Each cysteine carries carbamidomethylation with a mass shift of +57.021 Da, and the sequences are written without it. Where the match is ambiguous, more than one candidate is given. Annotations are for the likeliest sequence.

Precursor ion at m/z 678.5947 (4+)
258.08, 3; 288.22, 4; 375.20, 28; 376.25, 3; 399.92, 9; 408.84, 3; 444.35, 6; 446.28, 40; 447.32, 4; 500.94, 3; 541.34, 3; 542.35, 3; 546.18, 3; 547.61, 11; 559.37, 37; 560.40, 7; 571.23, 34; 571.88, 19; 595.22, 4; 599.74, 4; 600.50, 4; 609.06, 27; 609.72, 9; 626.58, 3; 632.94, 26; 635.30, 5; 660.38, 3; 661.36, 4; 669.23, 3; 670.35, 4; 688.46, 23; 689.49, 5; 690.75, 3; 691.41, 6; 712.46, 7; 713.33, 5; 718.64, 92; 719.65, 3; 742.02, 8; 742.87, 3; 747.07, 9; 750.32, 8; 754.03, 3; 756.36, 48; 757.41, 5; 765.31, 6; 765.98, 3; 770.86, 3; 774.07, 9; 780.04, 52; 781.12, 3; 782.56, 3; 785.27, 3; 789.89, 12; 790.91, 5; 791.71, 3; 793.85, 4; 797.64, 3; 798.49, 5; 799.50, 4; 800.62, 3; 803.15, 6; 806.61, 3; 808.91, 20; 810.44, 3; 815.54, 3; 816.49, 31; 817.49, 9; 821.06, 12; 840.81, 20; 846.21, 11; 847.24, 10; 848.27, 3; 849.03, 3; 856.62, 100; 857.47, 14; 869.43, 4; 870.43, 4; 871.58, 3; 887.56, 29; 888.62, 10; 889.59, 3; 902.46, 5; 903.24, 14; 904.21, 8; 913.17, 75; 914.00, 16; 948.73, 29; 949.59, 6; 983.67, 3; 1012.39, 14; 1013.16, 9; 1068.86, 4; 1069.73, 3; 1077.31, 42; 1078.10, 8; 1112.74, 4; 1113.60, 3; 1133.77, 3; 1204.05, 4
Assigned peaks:
y(2)	288.22
y(3)	375.20
y(4)	446.28
y(5)	559.37
y(6)	688.46
y(7)	816.49
y(8)	887.56
y(14)++	774.07
b(12)++	691.41
b(14)++	821.06
b(14)+++	547.61
b(15)++	856.62
b(15)+++	571.23
b(16)++	913.17
b(16)+++	609.06
b(17)++	948.73
b(17)+++	632.94
b(18)++	1012.39
b(19)++	1077.31
b(19)+++	718.64
b(20)+++	756.36
b(21)+++	780.04
b(22)+++	808.91
y(5)-H2O	541.34
y(5)-NH3	542.35
y(7)-H2O	798.49
y(3) isotope	376.25
y(4) isotope	447.32
y(5) isotope	560.40
y(6) isotope	689.49
y(7) isotope	817.49
y(8) isotope	888.62
Peptide call: MVMKKESFSPSEMQAIAQELASLR (confidence 0.99)
Calculated mass: 2710.3492 Da
Precursor error: +0.2 ppm
Intensity explained: 69%

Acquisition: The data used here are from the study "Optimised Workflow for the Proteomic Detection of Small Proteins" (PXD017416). The sample comes from Bacillus subtilis subsp. subtilis str. 168. Conditions of this sample: strain: 168 trp+; material: cells (intracellular proteins); extract: Arg-C digest; method: LTQ Orbitrap Elite, CID. Tandem mass spectra were obtained by CID. Fragment m/z values are accurate only to about 0.5.